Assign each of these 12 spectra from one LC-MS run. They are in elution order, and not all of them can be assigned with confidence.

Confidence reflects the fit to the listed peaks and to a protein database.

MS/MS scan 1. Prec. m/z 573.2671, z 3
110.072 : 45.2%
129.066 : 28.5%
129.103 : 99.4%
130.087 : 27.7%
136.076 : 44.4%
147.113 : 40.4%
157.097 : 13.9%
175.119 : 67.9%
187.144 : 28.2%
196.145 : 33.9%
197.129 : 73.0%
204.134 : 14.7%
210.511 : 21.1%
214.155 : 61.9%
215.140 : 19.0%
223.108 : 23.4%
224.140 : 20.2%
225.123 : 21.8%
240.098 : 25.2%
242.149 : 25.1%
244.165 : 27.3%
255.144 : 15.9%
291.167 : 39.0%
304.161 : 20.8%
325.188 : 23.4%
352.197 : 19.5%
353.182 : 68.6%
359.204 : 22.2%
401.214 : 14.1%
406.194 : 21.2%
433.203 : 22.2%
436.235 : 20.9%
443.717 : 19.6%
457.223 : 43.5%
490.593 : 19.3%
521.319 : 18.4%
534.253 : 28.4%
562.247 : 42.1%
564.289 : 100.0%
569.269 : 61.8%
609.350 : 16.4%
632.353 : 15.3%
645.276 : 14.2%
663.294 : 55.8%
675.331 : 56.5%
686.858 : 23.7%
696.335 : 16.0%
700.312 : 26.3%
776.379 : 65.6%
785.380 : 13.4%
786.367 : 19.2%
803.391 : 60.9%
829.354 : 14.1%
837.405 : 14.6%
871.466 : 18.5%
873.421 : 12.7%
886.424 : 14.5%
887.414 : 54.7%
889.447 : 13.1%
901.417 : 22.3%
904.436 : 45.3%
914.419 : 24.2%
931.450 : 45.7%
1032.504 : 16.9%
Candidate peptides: {"RPAEDMEEE[-18.0106]QAFKR": 0.20, "RPAEDMEE[-18.0106]EQAFKR": 0.20}
Too few site-determining ions to place the modification firmly.
Marked peaks, taking the likeliest candidate: [(175.119, "y1+"), (325.188, "y5++"), (436.235, "b4-H2O+"), (521.319, "y4+"), (569.269, "b5+"), (632.353, "y5-NH3+"), (700.312, "b6+"), (829.354, "b7+"), (889.447, "y7+")]

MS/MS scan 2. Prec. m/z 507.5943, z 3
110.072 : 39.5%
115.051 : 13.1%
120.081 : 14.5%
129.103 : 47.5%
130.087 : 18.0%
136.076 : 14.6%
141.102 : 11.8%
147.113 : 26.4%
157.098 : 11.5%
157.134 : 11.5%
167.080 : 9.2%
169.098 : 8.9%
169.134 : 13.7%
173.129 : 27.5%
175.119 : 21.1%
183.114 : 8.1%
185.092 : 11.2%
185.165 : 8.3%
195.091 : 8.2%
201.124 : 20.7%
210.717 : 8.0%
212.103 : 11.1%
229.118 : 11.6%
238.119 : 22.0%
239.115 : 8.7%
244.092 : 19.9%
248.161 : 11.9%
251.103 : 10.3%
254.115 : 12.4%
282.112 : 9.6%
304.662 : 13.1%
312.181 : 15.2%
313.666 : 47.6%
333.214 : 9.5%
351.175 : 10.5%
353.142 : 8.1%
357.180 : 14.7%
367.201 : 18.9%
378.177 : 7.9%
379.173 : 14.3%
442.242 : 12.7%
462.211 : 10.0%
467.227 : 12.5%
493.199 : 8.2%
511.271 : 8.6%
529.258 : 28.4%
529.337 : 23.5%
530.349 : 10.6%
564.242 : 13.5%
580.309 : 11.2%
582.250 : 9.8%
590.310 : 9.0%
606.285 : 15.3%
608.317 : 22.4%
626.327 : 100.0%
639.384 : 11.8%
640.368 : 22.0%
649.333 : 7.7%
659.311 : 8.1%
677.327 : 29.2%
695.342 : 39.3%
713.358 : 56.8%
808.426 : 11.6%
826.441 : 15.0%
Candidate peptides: no confident match

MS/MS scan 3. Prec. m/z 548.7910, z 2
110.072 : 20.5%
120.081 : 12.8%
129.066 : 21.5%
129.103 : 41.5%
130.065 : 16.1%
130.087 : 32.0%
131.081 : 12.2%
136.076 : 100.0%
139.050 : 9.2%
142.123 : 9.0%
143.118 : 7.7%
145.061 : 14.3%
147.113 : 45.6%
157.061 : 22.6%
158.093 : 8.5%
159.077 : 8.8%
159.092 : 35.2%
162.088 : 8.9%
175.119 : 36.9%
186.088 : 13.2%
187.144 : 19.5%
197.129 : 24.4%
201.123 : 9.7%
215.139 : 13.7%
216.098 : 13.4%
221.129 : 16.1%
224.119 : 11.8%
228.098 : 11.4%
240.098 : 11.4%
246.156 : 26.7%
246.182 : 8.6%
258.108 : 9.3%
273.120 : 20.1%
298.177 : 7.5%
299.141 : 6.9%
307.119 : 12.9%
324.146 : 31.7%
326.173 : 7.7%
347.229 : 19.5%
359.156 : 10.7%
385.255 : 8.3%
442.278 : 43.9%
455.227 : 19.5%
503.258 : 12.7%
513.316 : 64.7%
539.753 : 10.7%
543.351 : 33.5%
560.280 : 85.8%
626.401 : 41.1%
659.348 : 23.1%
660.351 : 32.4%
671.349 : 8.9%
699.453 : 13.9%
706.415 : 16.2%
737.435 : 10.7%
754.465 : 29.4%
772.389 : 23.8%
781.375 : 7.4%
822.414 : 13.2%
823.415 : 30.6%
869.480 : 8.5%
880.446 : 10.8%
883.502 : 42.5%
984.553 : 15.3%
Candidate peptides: {"[+42.0106]-GGAYYPVTVK": 0.70}
Marked peaks: [(129.066, "a2+"), (129.103, "y1-H2O+"), (130.087, "y1-NH3+"), (136.076, "immonium Y"), (139.050, "b2-H2O+"), (147.113, "y1+"), (157.061, "b2+"), (228.098, "b3+"), (246.182, "y2+"), (298.177, "int PVT"), (347.229, "y3+"), (543.351, "y5+"), (706.415, "y6+"), (869.480, "y7+")]

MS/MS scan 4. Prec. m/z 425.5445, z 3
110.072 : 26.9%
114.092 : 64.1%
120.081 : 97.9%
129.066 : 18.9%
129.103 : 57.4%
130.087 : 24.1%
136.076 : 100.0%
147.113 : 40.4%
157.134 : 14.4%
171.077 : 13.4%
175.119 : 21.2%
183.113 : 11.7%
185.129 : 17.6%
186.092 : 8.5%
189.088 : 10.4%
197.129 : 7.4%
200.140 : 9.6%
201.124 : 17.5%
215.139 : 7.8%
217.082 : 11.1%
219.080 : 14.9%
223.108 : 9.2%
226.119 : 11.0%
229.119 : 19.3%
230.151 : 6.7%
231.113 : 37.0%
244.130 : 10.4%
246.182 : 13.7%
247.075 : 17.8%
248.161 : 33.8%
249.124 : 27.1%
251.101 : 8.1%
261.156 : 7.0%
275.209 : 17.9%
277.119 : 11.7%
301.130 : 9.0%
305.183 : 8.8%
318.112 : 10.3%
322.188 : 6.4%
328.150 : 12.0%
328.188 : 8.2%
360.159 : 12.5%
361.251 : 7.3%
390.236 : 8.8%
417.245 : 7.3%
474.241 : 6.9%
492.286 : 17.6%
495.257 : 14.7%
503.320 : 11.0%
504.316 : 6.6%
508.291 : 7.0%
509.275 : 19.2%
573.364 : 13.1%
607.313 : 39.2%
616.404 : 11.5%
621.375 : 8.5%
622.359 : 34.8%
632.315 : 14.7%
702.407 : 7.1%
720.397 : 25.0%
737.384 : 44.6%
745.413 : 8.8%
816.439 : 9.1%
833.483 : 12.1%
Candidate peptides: {"[+42.0106]-VADMALHYANK": 0.70}
Marked peaks: [(110.072, "immonium H"), (114.092, "a1+"), (129.103, "y1-H2O+"), (130.087, "y1-NH3+"), (136.076, "immonium Y"), (147.113, "y1+"), (185.129, "a2+"), (244.130, "y2-NH3+"), (261.156, "y2+"), (318.112, "int ADM"), (322.188, "int ALH"), (328.150, "b3+"), (474.241, "y8++"), (495.257, "y4+"), (632.315, "y5+"), (816.439, "y7+")]

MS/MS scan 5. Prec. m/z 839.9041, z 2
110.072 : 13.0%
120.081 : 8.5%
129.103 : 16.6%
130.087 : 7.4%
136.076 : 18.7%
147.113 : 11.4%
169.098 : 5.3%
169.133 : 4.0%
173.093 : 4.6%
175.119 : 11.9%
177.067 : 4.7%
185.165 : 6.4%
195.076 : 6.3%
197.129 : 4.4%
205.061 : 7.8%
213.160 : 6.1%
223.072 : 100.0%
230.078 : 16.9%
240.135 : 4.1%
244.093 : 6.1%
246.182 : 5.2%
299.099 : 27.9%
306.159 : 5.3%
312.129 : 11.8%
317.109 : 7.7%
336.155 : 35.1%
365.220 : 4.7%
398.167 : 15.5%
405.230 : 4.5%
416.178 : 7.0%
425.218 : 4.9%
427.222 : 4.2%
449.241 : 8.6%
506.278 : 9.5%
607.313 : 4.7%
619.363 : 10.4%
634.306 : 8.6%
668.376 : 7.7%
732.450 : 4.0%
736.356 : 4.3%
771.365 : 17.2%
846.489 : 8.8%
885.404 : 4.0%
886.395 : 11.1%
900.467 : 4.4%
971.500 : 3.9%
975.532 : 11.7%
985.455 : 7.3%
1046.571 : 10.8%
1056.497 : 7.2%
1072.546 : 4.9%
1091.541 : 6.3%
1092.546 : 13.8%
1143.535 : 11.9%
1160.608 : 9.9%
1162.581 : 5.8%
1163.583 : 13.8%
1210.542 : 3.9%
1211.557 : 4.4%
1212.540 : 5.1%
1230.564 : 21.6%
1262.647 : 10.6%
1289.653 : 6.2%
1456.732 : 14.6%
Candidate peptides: {"EALLSSAVDHGSDEVK with a sodium ion in place of a proton (+21.982 Da) (unlocalised)": 0.90}
Taxon: Homo sapiens
Marked peaks: [(110.072, "immonium H"), (129.103, "y1-H2O+"), (130.087, "y1-NH3+"), (147.113, "y1+"), (195.076, "a2+"), (205.061, "b2-H2O+"), (223.072, "b2+"), (246.182, "y2+"), (336.155, "b3+"), (449.241, "b4+"), (634.306, "y6+"), (771.365, "y7+"), (886.395, "y8+"), (985.455, "y9+"), (1056.497, "y10+"), (1143.535, "y11+"), (1212.540, "y12-H2O+"), (1230.564, "y12+"), (1456.732, "y14+")]

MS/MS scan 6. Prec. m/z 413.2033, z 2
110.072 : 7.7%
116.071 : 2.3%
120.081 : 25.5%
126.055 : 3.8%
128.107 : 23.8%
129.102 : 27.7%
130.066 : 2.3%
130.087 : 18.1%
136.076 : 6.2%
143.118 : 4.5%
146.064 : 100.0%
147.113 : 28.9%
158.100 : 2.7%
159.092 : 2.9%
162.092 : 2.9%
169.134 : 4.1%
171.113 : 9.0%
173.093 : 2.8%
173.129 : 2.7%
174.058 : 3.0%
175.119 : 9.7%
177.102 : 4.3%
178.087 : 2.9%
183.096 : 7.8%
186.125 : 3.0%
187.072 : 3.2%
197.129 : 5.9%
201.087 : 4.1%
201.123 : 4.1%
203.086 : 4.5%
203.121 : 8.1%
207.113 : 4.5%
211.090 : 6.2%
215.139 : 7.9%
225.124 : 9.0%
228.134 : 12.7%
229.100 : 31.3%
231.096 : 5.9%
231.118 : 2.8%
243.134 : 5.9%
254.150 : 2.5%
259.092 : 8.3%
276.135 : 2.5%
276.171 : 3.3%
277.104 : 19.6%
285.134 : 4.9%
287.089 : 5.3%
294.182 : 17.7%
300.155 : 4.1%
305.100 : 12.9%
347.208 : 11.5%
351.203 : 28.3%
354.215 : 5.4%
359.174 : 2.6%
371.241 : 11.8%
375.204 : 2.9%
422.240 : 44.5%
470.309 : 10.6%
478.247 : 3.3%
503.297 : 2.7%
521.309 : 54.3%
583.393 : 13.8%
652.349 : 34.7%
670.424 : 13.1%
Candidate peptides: {"[+42.0106]-MMVAGFK": 0.80}
Marked peaks: [(120.081, "immonium F"), (129.102, "y1-H2O+"), (130.087, "y1-NH3+"), (143.118, "int VA-CO"), (146.064, "a1+"), (147.113, "y1+"), (171.113, "int VA"), (174.058, "b1+"), (203.121, "int MV-CO"), (228.134, "int VAG"), (231.118, "int MV"), (276.135, "int AGF"), (276.171, "y2-H2O+"), (277.104, "a2+"), (287.089, "b2-H2O+"), (294.182, "y2+"), (305.100, "b2+"), (351.203, "y3+"), (359.174, "int MVAG"), (375.204, "int VAGF"), (422.240, "y4+"), (521.309, "y5+"), (652.349, "y6+")]

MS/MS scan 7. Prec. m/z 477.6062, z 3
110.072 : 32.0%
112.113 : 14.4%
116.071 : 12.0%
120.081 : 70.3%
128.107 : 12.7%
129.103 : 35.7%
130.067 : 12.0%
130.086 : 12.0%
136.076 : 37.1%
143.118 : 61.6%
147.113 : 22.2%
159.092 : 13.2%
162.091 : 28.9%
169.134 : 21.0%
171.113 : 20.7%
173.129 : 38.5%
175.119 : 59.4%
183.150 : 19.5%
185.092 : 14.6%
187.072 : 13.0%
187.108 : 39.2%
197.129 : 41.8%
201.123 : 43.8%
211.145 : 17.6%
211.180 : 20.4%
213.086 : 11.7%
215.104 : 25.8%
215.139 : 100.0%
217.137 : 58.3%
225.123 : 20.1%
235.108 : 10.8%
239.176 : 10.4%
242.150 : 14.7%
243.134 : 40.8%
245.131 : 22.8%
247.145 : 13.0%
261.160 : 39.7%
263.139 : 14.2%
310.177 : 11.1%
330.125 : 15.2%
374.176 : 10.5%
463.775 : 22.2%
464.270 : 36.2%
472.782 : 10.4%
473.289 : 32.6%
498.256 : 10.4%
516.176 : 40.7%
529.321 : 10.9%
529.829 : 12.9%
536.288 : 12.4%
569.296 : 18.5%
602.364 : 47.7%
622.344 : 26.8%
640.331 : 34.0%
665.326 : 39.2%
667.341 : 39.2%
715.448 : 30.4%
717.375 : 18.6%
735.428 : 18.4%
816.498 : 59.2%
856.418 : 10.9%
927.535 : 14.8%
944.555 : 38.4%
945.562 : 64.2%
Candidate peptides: {"[+42.0106]-SLMIQTLEAVKR": 0.80}
Marked peaks: [(175.119, "y1+"), (215.139, "a2+"), (225.123, "b2-H2O+"), (243.134, "b2+"), (374.176, "b3+"), (463.775, "y8-H2O++"), (464.270, "y8-NH3++"), (472.782, "y8++"), (529.321, "y9++"), (602.364, "y5+"), (715.448, "y6+"), (816.498, "y7+"), (927.535, "y8-NH3+"), (944.555, "y8+")]

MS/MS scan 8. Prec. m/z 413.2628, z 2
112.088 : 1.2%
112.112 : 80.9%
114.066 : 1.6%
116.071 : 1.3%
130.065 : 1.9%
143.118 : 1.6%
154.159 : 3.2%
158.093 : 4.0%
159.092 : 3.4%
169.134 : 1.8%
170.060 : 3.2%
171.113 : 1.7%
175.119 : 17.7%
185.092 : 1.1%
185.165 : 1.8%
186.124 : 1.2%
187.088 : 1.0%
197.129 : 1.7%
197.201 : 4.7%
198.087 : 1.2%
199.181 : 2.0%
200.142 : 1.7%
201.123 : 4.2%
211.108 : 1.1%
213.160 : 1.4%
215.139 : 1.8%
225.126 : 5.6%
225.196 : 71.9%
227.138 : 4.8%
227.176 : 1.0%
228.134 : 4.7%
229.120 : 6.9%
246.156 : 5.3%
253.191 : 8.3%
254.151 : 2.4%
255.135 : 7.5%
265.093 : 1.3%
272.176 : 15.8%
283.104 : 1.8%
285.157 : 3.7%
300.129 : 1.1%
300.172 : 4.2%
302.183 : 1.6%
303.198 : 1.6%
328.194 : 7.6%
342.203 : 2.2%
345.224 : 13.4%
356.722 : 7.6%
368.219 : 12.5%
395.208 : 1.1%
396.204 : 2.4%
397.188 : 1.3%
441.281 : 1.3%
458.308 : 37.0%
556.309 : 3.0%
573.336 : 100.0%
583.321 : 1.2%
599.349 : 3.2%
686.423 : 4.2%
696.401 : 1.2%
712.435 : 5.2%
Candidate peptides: {"[+26.0157]-LLDIVAR": 0.80}
Marked peaks: [(112.088, "immonium R-NH3"), (112.112, "a1+"), (143.118, "int VA-CO"), (158.093, "y1-NH3+"), (171.113, "int VA"), (175.119, "y1+"), (185.165, "int IV-CO"), (201.123, "int LD-CO"), (213.160, "int IV"), (225.196, "a2+"), (229.120, "int LD"), (246.156, "y2+"), (253.191, "b2+"), (342.203, "int LDI"), (345.224, "y3+"), (368.219, "b3+"), (441.281, "y4-NH3+"), (458.308, "y4+"), (556.309, "y5-NH3+"), (573.336, "y5+"), (686.423, "y6+")]

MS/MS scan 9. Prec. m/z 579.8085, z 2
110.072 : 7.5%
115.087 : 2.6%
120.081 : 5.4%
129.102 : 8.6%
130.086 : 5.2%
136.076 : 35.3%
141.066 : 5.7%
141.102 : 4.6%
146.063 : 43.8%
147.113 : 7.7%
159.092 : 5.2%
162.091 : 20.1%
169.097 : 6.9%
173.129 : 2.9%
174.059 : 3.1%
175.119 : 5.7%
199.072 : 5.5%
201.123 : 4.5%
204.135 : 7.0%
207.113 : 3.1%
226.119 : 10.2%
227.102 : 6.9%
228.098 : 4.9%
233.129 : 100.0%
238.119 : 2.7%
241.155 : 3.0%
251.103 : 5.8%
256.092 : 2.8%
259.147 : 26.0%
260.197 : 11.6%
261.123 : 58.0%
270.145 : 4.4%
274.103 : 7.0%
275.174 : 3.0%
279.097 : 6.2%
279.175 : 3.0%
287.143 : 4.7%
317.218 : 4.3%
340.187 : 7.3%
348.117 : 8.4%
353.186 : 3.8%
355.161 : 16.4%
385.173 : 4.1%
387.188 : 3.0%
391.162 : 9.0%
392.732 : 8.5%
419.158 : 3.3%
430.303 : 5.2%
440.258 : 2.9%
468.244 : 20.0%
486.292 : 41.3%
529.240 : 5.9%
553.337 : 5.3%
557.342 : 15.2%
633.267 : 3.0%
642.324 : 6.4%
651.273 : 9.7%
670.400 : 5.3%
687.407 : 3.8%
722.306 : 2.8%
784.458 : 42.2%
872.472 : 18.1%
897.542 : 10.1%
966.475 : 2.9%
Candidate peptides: {"[+26.0157]-M[+15.9949]ISDAIPELK": 0.90}
Mods: an acetaldehyde adduct on the N-terminus and oxidation on M1
Error: +1.9 ppm
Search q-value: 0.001
Taxon: Homo sapiens
Marked peaks: [(129.102, "y1-H2O+"), (130.086, "y1-NH3+"), (146.063, "a1+"), (147.113, "y1+"), (174.059, "b1+"), (256.092, "int SDA-H2O"), (259.147, "a2+"), (260.197, "y2+"), (274.103, "int SDA"), (287.143, "b2+"), (340.187, "int IPE"), (387.188, "int ISDA"), (486.292, "y4+"), (872.472, "y8+")]

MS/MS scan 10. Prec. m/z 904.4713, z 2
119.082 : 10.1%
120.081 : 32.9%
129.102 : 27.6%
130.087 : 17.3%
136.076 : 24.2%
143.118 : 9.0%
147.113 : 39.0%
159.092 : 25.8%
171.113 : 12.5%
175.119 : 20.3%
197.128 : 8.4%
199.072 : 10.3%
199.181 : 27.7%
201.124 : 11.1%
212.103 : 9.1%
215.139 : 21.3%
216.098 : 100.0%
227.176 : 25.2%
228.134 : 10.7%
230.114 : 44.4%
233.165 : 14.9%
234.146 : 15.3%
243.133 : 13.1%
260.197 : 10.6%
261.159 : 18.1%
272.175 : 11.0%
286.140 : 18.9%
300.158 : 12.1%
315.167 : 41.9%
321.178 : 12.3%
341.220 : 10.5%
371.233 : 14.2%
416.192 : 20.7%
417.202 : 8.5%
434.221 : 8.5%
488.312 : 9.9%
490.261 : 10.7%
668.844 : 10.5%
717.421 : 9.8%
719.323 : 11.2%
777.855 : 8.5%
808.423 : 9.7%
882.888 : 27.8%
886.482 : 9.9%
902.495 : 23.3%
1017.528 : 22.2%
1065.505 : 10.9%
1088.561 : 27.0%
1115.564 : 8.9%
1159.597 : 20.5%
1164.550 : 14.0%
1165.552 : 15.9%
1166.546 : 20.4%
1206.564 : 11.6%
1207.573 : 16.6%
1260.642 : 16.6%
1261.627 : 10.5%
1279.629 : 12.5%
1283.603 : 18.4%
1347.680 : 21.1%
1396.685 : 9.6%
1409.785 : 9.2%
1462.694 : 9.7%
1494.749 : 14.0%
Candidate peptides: {"[+26.0157]-FRQDLMNIAGTTLSSK": 0.25}
Marked peaks: [(120.081, "immonium F"), (129.102, "y1-H2O+"), (130.087, "y1-NH3+"), (147.113, "y1+"), (234.146, "y2+"), (321.178, "y3+"), (1115.564, "b9+")]

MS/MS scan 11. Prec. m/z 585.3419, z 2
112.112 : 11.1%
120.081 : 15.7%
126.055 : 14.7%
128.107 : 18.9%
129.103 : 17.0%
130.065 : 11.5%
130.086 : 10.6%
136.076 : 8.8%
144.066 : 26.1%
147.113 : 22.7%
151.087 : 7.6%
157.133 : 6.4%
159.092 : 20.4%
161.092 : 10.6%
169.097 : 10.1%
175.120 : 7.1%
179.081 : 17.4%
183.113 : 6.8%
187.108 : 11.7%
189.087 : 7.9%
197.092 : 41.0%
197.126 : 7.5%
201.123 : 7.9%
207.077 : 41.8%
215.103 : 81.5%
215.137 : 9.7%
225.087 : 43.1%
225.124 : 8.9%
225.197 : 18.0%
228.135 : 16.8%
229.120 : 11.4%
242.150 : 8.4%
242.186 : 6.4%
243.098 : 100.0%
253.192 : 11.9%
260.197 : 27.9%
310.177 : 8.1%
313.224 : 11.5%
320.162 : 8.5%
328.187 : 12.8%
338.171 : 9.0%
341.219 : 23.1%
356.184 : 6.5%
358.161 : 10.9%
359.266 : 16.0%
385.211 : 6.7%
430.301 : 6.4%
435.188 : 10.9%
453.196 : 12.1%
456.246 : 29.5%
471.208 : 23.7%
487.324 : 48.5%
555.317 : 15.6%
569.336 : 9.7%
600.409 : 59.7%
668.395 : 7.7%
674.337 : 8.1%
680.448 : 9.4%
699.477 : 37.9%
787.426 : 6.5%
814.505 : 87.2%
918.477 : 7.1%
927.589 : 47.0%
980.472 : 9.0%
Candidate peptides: {"[+42.0106]-EALDVLGAVLK": 0.70}
Marked peaks: [(129.103, "y1-H2O+"), (130.086, "y1-NH3+"), (144.066, "a1+"), (147.113, "y1+"), (201.123, "int LD-CO"), (215.103, "a2+"), (225.087, "b2-H2O+"), (228.135, "int GAV"), (229.120, "int LD"), (242.150, "int LGA"), (242.186, "y2-H2O+"), (243.098, "b2+"), (260.197, "y2+"), (328.187, "a3+"), (338.171, "b3-H2O+"), (341.219, "int VLGA"), (356.184, "b3+"), (359.266, "y3+"), (385.211, "int DVLG"), (430.301, "y4+"), (453.196, "b4-H2O+"), (471.208, "b4+"), (487.324, "y5+"), (600.409, "y6+"), (699.477, "y7+"), (814.505, "y8+"), (927.589, "y9+")]

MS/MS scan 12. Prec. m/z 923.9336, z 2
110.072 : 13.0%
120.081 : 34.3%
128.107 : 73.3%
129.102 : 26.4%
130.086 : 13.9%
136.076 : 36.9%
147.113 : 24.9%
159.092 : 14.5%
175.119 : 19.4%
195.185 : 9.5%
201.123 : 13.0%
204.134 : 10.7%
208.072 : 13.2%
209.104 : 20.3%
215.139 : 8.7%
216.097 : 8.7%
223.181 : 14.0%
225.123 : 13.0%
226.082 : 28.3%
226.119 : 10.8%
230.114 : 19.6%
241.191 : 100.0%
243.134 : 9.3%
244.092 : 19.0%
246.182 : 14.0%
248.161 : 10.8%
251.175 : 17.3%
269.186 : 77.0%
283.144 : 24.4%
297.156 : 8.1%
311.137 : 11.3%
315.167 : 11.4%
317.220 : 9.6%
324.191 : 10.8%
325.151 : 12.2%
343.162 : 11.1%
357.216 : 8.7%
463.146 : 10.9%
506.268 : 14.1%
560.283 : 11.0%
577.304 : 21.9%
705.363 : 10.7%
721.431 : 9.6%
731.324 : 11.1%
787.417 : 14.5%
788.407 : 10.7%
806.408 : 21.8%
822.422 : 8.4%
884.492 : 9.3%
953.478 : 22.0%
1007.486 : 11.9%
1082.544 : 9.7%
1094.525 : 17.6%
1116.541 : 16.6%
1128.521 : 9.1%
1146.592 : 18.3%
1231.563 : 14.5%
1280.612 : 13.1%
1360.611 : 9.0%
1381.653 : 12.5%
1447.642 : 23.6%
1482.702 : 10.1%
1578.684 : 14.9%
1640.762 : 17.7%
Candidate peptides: {"[+42.0106]-LLMSEDYFTQAMEVK": 0.75}
Marked peaks: [(120.081, "immonium F"), (128.107, "a1+"), (129.102, "y1-H2O+"), (130.086, "y1-NH3+"), (136.076, "immonium Y"), (147.113, "y1+"), (230.114, "int TQ"), (241.191, "a2+"), (246.182, "y2+"), (251.175, "b2-H2O+"), (269.186, "b2+"), (283.144, "int YF-CO"), (311.137, "int YF"), (357.216, "y3-H2O+"), (506.268, "y4+"), (577.304, "y5+"), (705.363, "y6+"), (731.324, "b6+"), (806.408, "y7+"), (953.478, "y8+"), (1116.541, "y9+"), (1231.563, "y10+"), (1360.611, "y11+"), (1447.642, "y12+"), (1578.684, "y13+")]

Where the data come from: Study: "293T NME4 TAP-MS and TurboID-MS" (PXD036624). Taxonomy: Homo sapiens. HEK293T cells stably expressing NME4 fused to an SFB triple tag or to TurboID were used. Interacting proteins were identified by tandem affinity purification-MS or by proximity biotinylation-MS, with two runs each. The digesting enzyme was trypsin. The fragmentation method was HCD, and the measurements were made on Q Exactive HF.